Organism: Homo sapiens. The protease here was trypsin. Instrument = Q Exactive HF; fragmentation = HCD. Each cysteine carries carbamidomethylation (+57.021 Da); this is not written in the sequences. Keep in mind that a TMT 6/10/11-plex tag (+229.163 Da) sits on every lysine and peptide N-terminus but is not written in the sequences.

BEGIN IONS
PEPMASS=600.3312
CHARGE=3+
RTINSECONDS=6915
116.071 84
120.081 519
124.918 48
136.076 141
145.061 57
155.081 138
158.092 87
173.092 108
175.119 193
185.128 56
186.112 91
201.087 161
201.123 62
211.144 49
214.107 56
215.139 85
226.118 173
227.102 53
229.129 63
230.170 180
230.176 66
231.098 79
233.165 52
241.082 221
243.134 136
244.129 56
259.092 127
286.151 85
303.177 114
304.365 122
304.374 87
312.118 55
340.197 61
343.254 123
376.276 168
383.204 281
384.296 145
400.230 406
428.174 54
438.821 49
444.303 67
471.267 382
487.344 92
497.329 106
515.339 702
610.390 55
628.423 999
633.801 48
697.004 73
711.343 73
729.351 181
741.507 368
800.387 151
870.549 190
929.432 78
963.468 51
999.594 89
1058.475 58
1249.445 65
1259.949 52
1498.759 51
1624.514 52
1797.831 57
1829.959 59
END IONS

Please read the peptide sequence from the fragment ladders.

Precursor m/z 600.3312 at 3+ works out to 1797.972 Da neutral mass.

From a start of water plus a proton (19.018), the y ions read from the C-terminal end:
y1 175.119: +156.101 = R
y(n) 303.177: +128.058 = a mass that would fit Q, or A + G
y(n) 400.230: +97.053 = P
y(n) 471.267: +71.037 = A
y(n) 729.351: +258.084 = possibly E + E
y(n) 800.387: +71.036 = A
y(n) 929.432: +129.045 = E
y(n) 1058.475: +129.043 = E
Step from the final y ion to the whole peptide (MH+): 740.50 = a stretch of undetermined residues

We read the b series from the N-terminus, starting from a proton (1.007):
b1 343.254: +342.247 = L/I with the terminal +229.16
b2 444.303: +101.049 = T
b3 515.339: +71.036 = A
b4 628.423: +113.084 = L/I
b5 741.507: +113.084 = L/I
b6 870.549: +129.042 = E
b7 999.594: +129.045 = E

Combined: LTALLEEA[gap 258.084]AP[gap 128.058]R. These steps give only the mass of each gap. Leu and Ile weigh the same, so both are written L.

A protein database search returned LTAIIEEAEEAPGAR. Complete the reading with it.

258.084 Da is EE, whose residues add up to 258.085.
128.058 Da is GA, whose residues add up to 128.059.
Its calculated mass is 1797.968 Da, and the precursor gives 1797.972.

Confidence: confident
Fragment ions: 175.119 y1; 303.177 y3; 400.230 y4; 471.267 y5; 729.351 y7; 800.387 y8; 929.432 y9; 1058.475 y10; 343.254 b1; 444.303 b2; 515.339 b3; 628.423 b4; 741.507 b5; 870.549 b6; 999.594 b7; 158.092 y1-NH3; 229.129 y2-NH3; 286.151 y3-NH3; 383.204 y4-NH3; 711.343 y7-H2O; 497.329 b3-H2O; 487.344 a3; 155.081 PG internal; 173.092 TA internal; 185.128 AI internal; 201.087 EA internal; 215.139 IE-CO internal; 226.118 APG internal; 231.098 EE-CO internal; 241.082 EE-H2O internal; 243.134 IE internal; 259.092 EE internal; 230.170 whole tag